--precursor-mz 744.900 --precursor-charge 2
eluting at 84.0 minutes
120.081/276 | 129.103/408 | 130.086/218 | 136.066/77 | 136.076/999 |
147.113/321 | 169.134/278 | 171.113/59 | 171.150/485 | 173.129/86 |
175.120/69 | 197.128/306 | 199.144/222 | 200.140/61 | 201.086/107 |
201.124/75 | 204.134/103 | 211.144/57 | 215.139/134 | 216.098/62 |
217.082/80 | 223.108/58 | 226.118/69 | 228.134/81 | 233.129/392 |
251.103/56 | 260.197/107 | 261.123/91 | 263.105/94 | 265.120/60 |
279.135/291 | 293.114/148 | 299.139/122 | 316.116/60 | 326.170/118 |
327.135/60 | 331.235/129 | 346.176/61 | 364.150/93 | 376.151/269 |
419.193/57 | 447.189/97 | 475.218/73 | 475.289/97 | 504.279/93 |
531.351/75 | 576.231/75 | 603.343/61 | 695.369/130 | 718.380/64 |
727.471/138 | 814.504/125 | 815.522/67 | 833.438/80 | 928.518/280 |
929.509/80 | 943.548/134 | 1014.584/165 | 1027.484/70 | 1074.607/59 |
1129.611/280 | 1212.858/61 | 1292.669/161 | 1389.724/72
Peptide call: VPYDAESPVSIALK
Estimated probability: 0.99
Modified residues: none
Formula: C68H109N15O22
Theoretical neutral mass: 1487.7872 Da
Neutral mass: 1487.785 Da
Order taken from the database: P8-V9, S10-I11
Peak assignments: 129.10 (y1-H2O) | 130.09 (y1-NH3) | 136.08 (Imm-Y) | 147.11 (y1) | 169.13 (a2) | 173.13 (int(SI-CO)) | 197.13 (b2) | 201.09 (int(AE)) | 201.12 (int(SI)) | 217.08 (int(ES)) | 233.13 (int(PY-CO)) | 260.20 (y2) | 261.12 (int(PY)) | 316.12 (int(DAE)) | 331.24 (y3) | 376.15 (int(PYD)) | 447.19 (int(PYDA)) | 475.22 (b4) | 531.35 (y5) | 576.23 (int(PYDAE)) | 695.37 (y13²⁺) | 727.47 (y7) | 814.50 (y8) | 943.55 (y9) | 1014.58 (y10) | 1129.61 (y11) | 1292.67 (y12) | 1389.72 (y13)

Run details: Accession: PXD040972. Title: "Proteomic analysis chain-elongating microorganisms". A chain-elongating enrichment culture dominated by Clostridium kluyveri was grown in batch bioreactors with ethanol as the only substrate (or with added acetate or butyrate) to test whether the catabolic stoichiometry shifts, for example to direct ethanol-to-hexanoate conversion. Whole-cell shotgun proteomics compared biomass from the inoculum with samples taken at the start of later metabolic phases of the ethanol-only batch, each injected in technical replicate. Experimental condition: organism: Clostridium kluyveri-dominated enrichment culture; material: cell pellet; medium: mineral medium. Enzymatic digestion was performed using trypsin. Spectra from Q Exactive, fragmentation method HCD.